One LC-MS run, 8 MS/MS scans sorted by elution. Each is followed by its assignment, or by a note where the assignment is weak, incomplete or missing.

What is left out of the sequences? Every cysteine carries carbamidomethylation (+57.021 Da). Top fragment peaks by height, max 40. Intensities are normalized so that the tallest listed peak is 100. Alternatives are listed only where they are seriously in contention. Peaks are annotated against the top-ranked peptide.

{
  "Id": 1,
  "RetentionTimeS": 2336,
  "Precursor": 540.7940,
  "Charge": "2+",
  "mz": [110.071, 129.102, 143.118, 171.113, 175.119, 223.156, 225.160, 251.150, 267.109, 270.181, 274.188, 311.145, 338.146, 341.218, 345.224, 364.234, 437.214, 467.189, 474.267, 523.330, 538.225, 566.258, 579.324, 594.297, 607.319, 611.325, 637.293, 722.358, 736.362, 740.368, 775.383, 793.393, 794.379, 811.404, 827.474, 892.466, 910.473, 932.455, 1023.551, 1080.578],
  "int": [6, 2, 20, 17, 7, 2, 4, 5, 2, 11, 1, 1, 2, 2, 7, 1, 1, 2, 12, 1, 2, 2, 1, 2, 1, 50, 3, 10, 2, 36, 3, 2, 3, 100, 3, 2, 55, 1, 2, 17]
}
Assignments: 175.12 (y1); 274.19 (y2); 345.22 (y3); 474.27 (y4); 611.33 (y5); 740.37 (y6); 811.40 (y7); 910.47 (y8); 1023.55 (y9); 171.11 (b2); 270.18 (b3); 341.22 (b4); 607.32 (b6); 736.36 (b7); 594.30 (y5-NH3); 722.36 (y6-H2O); 793.39 (y7-H2O); 794.38 (y7-NH3); 892.47 (y8-H2O); 143.12 (a2); 579.32 (a6); 1080.58 (precursor); 267.11 (EH internal); 338.15 (AEH internal); 437.21 (VAEH internal); 467.19 (AEHE internal); 110.07 (H immonium)
Best match: GLVAEHEAVR, very strong
Error: +1.0 ppm | Backbone bonds with an ion: 9 of 9

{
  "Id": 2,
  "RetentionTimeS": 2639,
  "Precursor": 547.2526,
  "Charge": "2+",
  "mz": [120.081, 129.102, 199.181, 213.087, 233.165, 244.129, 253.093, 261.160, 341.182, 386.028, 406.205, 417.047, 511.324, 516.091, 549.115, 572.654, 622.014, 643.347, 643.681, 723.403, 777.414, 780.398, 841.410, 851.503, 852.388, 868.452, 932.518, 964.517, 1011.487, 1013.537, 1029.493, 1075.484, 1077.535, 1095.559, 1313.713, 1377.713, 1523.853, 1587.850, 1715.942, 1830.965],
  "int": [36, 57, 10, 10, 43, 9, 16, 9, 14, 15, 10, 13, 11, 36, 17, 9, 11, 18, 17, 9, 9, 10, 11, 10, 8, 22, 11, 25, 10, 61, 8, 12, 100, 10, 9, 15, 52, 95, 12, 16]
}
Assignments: nothing assigned
Best match: not identified

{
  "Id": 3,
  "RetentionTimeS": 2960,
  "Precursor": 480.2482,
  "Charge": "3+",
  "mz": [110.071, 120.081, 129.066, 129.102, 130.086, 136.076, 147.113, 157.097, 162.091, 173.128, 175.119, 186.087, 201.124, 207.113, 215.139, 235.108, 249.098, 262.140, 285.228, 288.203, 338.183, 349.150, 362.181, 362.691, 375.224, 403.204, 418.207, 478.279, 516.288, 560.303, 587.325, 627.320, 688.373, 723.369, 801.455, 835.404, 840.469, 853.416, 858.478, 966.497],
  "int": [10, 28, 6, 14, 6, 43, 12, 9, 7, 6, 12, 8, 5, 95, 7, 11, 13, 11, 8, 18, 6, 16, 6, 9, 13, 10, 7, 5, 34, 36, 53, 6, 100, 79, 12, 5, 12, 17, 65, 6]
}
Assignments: 175.12 (y1); 288.20 (y2); 627.32 (y5); 362.69 (y6^2); 853.42 (y7); 966.50 (y8); 129.07 (b2); 835.40 (y7-H2O); 418.21 (y7-H2O^2); 110.07 (H immonium)
Best match: GALGSSLEPSHDLR, strong
Error: +1.1 ppm | Backbone bonds with an ion: 7 of 13

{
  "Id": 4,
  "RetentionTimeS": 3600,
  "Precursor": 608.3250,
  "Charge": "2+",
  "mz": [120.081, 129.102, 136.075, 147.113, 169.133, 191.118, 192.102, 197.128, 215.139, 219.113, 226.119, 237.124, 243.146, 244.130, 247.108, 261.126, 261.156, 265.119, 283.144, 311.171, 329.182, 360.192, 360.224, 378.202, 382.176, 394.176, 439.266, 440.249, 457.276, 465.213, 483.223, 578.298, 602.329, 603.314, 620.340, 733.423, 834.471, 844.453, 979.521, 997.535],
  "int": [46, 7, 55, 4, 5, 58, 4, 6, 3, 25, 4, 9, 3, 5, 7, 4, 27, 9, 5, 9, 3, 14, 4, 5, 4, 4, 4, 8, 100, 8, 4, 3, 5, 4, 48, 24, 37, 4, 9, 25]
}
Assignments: 147.11 (y1); 261.16 (y2); 360.22 (y3); 457.28 (y4); 620.34 (y5); 733.42 (y6); 834.47 (y7); 997.54 (y8); 219.11 (b2); 382.18 (b3); 483.22 (b4); 129.10 (y1-H2O); 243.15 (y2-H2O); 244.13 (y2-NH3); 439.27 (y4-H2O); 440.25 (y4-NH3); 603.31 (y5-NH3); 979.52 (y8-H2O); 465.21 (b4-H2O); 578.30 (b5-H2O); 191.12 (a2); 169.13 (PV-CO internal); 197.13 (PV internal); 215.14 (TL internal); 237.12 (YT-CO internal); 247.11 (YT-H2O internal); 261.13 (YP internal); 265.12 (YT internal); 311.17 (PVN internal); 360.19 (YPV internal); 378.20 (YTL internal); 120.08 (F immonium); 136.08 (Y immonium)
Best match: AFYTLYPVNK, very strong
Error: +1.6 ppm | Backbone bonds with an ion: 8 of 9

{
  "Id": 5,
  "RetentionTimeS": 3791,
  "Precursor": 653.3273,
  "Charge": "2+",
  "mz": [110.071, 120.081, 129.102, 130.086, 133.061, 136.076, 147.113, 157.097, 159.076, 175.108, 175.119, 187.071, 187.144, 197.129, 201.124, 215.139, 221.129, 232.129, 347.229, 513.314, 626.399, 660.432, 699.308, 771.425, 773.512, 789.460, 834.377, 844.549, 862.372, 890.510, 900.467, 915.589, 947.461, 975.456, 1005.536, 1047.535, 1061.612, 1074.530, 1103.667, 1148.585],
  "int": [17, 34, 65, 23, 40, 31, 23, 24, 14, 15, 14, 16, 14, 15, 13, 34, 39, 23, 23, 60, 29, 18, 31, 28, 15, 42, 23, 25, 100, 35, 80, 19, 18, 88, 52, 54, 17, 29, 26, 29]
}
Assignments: 133.06 (y1); 232.13 (y2); 699.31 (b6); 862.37 (b7); 975.46 (b8); 1074.53 (b9); 834.38 (a7); 947.46 (a8); 110.07 (H immonium); 120.08 (F immonium); 136.08 (Y immonium)
Best match: LAHDDFYLVVN, very strong
Error: -0.0 ppm | Backbone bonds with an ion: 5 of 10

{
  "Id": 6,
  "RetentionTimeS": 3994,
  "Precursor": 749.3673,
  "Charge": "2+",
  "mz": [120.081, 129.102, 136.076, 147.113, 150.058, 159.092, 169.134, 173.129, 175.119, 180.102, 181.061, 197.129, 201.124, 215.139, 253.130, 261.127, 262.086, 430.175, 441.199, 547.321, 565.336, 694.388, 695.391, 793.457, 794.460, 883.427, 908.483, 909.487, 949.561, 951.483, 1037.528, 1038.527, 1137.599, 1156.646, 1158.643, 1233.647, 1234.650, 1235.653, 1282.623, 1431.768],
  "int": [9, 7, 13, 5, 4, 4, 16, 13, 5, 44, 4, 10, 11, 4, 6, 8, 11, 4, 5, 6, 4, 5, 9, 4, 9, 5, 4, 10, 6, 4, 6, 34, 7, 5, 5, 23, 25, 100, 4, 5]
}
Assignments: 150.06 (y1); 883.43 (y8); 201.12 (b2); 173.13 (a2)
Best match: SILEGDPHSVLEAM, weak

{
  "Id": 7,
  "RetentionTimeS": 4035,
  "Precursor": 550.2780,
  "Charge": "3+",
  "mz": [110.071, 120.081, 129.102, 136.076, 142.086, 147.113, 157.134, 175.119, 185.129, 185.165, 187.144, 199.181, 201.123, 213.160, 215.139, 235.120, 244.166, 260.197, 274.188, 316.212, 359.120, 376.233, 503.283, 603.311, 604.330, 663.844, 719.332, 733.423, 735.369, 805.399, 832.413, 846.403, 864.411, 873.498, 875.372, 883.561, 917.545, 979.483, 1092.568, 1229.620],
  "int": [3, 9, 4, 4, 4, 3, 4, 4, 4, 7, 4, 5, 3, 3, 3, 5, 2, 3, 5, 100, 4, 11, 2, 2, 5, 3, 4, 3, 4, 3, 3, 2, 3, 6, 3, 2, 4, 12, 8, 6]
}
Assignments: 147.11 (y1); 260.20 (y2); 503.28 (y5); 604.33 (y6); 735.37 (y7); 864.41 (y8); 359.12 (b3); 129.10 (y1-H2O); 846.40 (y8-H2O)
Best match: DNELVTLEMTGADLK, strong
Error: +5.8 ppm | Backbone bonds with an ion: 7 of 14

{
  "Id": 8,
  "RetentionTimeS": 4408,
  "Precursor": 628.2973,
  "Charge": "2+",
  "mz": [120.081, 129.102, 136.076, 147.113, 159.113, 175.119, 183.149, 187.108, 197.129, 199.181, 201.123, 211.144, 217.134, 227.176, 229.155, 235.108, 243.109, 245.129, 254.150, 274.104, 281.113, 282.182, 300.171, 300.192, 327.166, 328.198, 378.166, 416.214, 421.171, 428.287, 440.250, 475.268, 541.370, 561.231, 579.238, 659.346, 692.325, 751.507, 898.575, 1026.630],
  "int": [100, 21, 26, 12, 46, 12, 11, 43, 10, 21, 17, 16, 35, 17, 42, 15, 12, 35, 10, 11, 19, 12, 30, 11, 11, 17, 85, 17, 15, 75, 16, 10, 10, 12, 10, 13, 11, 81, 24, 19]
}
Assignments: 281.11 (y2); 378.17 (y3); 187.11 (b2); 300.19 (b3); 282.18 (b3-H2O); 440.25 (b5-H2O); 159.11 (a2); 274.10 (TGD internal); 421.17 (FTGD internal); 120.08 (F immonium)
Best match: SVISAFTGDPFD, weak

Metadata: The proteins had been digested by trypsin. The spectra were recorded on Orbitrap Exploris 480.